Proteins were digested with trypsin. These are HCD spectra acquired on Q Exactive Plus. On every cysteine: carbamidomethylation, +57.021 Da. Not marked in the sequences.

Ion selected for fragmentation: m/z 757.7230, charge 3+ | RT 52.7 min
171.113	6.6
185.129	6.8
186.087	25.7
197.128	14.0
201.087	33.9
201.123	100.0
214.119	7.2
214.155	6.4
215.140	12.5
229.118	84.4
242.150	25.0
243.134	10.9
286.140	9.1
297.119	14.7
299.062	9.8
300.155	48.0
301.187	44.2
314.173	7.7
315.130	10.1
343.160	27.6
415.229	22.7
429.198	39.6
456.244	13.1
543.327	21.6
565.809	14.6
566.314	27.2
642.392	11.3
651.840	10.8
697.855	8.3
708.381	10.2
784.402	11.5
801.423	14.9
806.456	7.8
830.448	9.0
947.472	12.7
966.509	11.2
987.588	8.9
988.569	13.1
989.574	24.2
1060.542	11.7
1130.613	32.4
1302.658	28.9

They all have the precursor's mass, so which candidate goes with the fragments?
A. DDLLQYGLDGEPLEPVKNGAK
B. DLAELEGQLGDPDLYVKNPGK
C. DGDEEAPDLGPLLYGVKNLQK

The answer is B, DLAELEGQLGDPDLYVKNPGK. Per candidate, the matched b and y ions number 0 for A, 12 for B and 0 for C.

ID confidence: very high
Fragment ions: 171.11 is internal LG | 185.13 is internal LA | 186.09 is internal GQ | 201.09 is internal AE | 201.12 is a2 | 214.16 is internal QL-CO | 215.14 is internal EL-CO | 229.12 is b2 | 242.15 is internal QL | 243.13 is internal EL | 286.14 is internal LGD | 297.12 is internal EGQ-H2O | 300.16 is b3 | 301.19 is y3 | 314.17 is internal LAE | 315.13 is internal EGQ | 415.23 is y4 | 429.20 is b4 | 543.33 is y5 | 565.81 is y10²⁺ | 642.39 is y6 | 651.84 is y12²⁺ | 708.38 is y13²⁺ | 1130.61 is y10 | 1302.66 is y12